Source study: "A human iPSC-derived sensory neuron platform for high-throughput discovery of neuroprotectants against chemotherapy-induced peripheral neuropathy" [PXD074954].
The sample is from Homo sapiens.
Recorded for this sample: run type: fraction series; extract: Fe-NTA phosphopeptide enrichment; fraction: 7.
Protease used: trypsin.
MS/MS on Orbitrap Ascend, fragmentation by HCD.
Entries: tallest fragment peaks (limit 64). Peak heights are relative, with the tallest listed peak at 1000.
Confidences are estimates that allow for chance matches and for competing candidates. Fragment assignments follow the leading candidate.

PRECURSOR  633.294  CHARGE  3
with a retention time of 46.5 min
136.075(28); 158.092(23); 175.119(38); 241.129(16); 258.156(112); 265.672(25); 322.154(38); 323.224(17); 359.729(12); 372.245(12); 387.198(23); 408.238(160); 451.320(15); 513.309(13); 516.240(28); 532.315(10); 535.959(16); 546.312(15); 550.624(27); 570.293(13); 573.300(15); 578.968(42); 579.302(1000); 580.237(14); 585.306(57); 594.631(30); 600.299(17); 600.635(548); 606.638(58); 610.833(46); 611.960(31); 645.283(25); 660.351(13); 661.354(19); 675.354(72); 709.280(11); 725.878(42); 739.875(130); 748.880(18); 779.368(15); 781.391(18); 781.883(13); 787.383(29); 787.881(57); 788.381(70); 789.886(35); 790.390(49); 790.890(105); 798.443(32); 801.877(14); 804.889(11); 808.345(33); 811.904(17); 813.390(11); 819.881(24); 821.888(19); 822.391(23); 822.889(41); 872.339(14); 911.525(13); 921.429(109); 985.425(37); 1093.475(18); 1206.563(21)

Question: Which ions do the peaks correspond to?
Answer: 175.119 = y(1), 322.154 = y(2), 580.237 = y(4), 709.280 = y(5), 872.339 = y(6), 985.425 = y(7), 158.092 = y(1)-NH3, 258.156 = y(2)-CH4SO, 387.198 = y(3)-CH4SO, 516.240 = y(4)-CH4SO, 645.283 = y(5)-CH4SO, 808.345 = y(6)-CH4SO, 921.429 = y(7)-CH4SO, 1093.475 = y(9)-CH4SO, 1206.563 = y(10)-CH4SO, 265.672 = b(2)-H3PO4^2+, 781.391 = b(4)-NH3, 408.238 = b(5)-H3PO4^2+, 546.312 = b(7)-H3PO4^2+, 610.833 = b(8)-H3PO4^2+, 675.354 = b(9)-H3PO4^2+, 739.875 = b(10)-H3PO4^2+, 813.390 = b(11)-H3PO4^2+, 600.635 = p-H3PO4^3+, 611.960 = p-CH4SO^3+, 136.075 = immonium Y

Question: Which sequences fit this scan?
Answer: (+304.21)-S(+79.97)RLGDLYEEEM(+15.99)R (0.99)

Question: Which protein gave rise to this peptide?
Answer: Vimentin (VIM, P08670), residues 144 to 155.

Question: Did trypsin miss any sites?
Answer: missed=1; after R2.